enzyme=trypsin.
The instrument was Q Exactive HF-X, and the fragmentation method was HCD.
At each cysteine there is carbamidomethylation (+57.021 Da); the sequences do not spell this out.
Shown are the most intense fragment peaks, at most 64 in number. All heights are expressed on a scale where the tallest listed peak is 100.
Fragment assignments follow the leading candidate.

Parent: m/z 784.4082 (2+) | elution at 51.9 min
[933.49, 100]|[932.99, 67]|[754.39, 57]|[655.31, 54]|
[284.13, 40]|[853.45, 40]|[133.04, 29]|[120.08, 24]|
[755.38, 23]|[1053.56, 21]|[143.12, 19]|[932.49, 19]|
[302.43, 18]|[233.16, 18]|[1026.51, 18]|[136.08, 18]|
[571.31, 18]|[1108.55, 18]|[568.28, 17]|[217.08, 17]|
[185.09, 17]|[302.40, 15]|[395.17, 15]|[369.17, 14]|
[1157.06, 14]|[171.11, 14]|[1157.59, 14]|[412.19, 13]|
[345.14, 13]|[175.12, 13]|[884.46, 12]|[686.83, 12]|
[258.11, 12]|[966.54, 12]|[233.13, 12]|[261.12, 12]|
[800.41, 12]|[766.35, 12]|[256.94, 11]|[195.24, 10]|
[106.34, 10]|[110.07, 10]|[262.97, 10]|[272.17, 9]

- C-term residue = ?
  Residue: glutamine (Q).

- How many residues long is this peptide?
  Peptide length = 15 residues.

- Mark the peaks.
  y2+ +HQ = 284.13, y3+ +Q = 412.19, y5+ +GV = 568.28, y6+ +S = 655.31, y7+ +V = 754.39, y8+ +V = 853.45, y9+ +L = 966.54, y10+ +S = 1053.56, b2+ +GI = 171.11, y3-NH3+ = 395.17, b4-H2O+ = 369.17, a2+ = 143.12, int(SEQ) = 345.14, imm. H = 110.07

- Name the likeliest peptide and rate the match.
  GISEQSLVVSGVQHQ
Probability: 99%